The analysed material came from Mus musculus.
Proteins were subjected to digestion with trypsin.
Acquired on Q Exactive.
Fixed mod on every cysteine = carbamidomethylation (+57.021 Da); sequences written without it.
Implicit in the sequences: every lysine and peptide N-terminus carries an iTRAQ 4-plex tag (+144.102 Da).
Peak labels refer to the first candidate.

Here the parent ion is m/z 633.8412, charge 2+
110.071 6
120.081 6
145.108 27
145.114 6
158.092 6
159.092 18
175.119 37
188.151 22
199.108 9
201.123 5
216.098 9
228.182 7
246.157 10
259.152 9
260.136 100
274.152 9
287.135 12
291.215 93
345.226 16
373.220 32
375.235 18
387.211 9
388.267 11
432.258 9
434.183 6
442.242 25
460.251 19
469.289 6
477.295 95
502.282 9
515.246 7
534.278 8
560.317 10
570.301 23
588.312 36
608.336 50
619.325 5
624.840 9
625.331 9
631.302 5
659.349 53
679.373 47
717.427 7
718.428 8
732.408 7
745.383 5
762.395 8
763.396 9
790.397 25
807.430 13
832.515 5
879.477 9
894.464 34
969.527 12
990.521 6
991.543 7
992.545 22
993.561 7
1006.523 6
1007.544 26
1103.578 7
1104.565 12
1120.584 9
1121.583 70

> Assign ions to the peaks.
y1 +K 291.215, y2 +W 477.295, y3 +M 608.336, y4 +A 679.373, y5 +Q 807.430, y6 +S 894.464, y7 +L 1007.544, b1 +D 260.136, b2 +L 373.220, b3 +S 460.251, b4 +Q 588.312, b5 +A 659.349, b6 +M 790.397, y7-NH3 990.521, b3-H2O 442.242, b4-H2O 570.301, a2 345.226, a3 432.258, a4 560.317, a6 762.395, p-H2O(2+) 624.840, p-NH3(2+) 625.331, internal-LS 201.123, internal-SQ 216.098, internal-SQA 287.135, imm(W) 159.092, whole tag 145.108

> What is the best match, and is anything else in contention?
DLSQAMWK
Probability correct: 99%